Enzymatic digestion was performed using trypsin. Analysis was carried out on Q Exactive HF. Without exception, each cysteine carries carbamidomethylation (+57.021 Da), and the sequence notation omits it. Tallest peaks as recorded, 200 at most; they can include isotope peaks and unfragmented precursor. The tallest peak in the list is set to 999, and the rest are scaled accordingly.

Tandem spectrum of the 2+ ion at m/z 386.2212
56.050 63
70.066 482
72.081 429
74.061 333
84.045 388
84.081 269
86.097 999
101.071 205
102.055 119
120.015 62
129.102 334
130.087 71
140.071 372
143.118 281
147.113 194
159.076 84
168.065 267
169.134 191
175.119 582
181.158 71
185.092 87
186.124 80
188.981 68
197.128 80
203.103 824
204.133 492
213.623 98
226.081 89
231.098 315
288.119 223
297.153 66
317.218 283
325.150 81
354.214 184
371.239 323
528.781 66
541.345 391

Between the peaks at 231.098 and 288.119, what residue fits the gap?
Observed difference: 57.021. Matching residue: glycine (G). Residue mass: 57.021.

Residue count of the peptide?
7 amino acid residues.

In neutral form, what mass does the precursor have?
Evaluating 2 × (m/z − 1.00728) gives 770.428 Da.

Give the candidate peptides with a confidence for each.
TEGLPVR (90%)

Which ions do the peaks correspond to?
86.097 = immonium L/I; 203.103 = a2; 175.119 = y1; 70.066 = immonium P; 72.081 = immonium V; 541.345 = y5; 84.045 = immonium E-H2O; 74.061 = a1; 371.239 = y3; 231.098 = b2; 288.119 = b3; 169.134 = int(PV-CO); 354.214 = y3-NH3; 102.055 = immonium E; 197.128 = int(PV)

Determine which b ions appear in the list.
b2 and b3.

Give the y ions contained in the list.
y1, y3 and y5.